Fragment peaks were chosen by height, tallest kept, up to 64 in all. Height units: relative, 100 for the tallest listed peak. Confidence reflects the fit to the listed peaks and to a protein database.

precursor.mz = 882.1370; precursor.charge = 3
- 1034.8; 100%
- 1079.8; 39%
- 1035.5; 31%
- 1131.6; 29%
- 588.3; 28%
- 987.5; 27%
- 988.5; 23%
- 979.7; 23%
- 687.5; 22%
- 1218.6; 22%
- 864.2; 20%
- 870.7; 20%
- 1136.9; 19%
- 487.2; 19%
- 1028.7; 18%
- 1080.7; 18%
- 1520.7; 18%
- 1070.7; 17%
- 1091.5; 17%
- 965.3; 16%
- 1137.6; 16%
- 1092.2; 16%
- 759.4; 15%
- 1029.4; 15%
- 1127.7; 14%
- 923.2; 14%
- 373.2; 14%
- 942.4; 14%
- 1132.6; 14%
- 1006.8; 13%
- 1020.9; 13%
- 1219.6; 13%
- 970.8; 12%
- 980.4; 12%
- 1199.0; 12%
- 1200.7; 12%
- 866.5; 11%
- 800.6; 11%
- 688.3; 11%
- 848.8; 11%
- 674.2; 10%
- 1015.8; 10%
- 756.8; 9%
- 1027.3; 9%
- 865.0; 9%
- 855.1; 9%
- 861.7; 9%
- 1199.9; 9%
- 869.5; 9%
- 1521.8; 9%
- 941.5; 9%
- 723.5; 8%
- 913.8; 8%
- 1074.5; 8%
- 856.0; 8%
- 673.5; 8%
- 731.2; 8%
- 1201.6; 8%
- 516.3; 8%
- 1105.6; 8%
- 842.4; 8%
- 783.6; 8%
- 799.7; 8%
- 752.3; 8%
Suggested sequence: KFTSQIGENVQIVGDDLLVTNPTR
Probability: 99%
PTMs: none | Elemental formula: C115H190N32O39 | Theoretical neutral mass: 2643.3868 Da | Source protein: phosphopyruvate hydratase (KP509_03G018000, A0A8T2V0M1) | Species: Ceratopteris richardii | Order taken from the database: K1-S4, I6-G7, E8-I12, G14-D15, P22-R24
Ion assignments:
  373.2 y3
  487.2 y4
  588.3 y5
  673.5 b12 2+
  687.5 y6
  688.3 y6 M+1
  783.6 y7-NH3
  800.6 y7
  866.5 b16 2+
  913.8 y8
  923.2 b17 2+
  942.4 y17 2+
  970.8 y18 2+ or b18-H2O 2+
  979.7 b18 2+
  987.5 b9-H2O
  1027.3 y19 2+
  1028.7 y9
  1029.4 b19 2+
  1070.7 b20-H2O 2+
  1079.8 b20 2+
  1091.5 y20 2+
  1127.7 b21-H2O 2+
  1136.9 b21 2+
  1200.7 y11
  1201.6 y11 M+1

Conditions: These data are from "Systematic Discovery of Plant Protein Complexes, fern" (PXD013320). Organism(s): Ceratopteris richardii. Sample conditions: run type: fraction series; material: frond extract; extract: native extract, size exclusion chromatography. Protein cleavage by trypsin. The instrument in this experiment was Orbitrap Fusion. Fragment tolerance: 0.5 m/z.